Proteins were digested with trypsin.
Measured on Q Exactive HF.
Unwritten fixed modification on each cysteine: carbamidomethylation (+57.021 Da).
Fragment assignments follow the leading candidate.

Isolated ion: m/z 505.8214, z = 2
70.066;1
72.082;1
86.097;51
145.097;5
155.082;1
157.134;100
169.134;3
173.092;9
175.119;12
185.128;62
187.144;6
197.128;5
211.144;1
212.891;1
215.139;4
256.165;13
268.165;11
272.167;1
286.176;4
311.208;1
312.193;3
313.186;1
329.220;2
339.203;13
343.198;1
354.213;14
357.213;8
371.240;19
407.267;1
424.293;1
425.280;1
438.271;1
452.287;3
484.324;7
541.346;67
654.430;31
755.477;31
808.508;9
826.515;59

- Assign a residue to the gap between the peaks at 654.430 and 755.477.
  The gap comes to 101.047. The residue that fits is threonine (T), residue mass 101.048.

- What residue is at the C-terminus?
  R (arginine).

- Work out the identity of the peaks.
  a2 (157.134), y5 (541.346), b2 (185.128), y8 (826.515), immonium L/I (86.097), y7 (755.477), y6 (654.430), y3 (371.240), y3-17 (354.213), b3 (256.165), b4-18 (339.203), y1 (175.119), int GLP (268.165), y8-18 (808.508), int AT (173.092), b4 (357.213), y4 (484.324), int TL-28 (187.144), int PV (197.128), int AT-28 (145.097), int IAT (286.176), int TL (215.139), b5-18 (452.287), int PV-28 (169.134), a4 (329.220), immonium V (72.082), int LP (211.144), int ATLG (343.198), immonium P (70.066), int AT-18 (155.082)

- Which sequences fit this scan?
  AIATLGLPVR, probability 99%

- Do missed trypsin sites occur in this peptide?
  No missed sites.

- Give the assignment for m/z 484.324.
  That peak, m/z 484.324, is y4: the last 4 residues (LPVR), charge 1+.

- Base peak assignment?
  The annotation at m/z 157.134 is a2, which stands for the first 2 residues (AI), charge 1+, minus CO.

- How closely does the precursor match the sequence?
  -0.2 ppm, based on a calculated m/z of 505.8215.